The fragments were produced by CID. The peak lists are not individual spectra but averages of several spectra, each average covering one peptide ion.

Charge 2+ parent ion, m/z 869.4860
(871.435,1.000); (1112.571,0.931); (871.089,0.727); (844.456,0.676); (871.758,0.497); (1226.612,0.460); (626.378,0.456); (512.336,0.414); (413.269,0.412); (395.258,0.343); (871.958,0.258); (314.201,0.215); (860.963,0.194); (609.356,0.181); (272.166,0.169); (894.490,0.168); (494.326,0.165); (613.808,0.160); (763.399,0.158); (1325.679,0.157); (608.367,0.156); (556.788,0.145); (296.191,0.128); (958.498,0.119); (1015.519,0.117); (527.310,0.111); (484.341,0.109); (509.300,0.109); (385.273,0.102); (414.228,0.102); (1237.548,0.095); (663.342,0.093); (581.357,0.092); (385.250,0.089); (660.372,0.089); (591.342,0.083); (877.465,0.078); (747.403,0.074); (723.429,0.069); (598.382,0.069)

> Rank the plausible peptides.
LVTVVNPGNPSGAFIPR
Probability correct: 0.99
Not ruled out: n/a

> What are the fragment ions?
1112.571 y11; 844.456 y8; 1226.612 y12; 626.378 b6; 512.336 b5; 413.269 b4; 395.258 b4-H2O; 314.201 b3; 860.963 prec-NH3^2; 609.356 b6-NH3; 272.166 y2; 894.490 b9; 494.326 b5-H2O; 613.808 y12^2; 763.399 y15^2; 1325.679 y13; 608.367 b6-H2O; 556.788 y11^2; 296.191 b3-H2O; 958.498 y9; 1015.519 y10; 484.341 a5; 385.273 a4; 414.228 internal-TVVN; 663.342 y13^2; 385.250 y3; 660.372 y6; 877.465 b9-NH3; 747.403 y7; 723.429 b7; 598.382 a6

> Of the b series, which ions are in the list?
b3, b4, b5, b6, b7 and b9.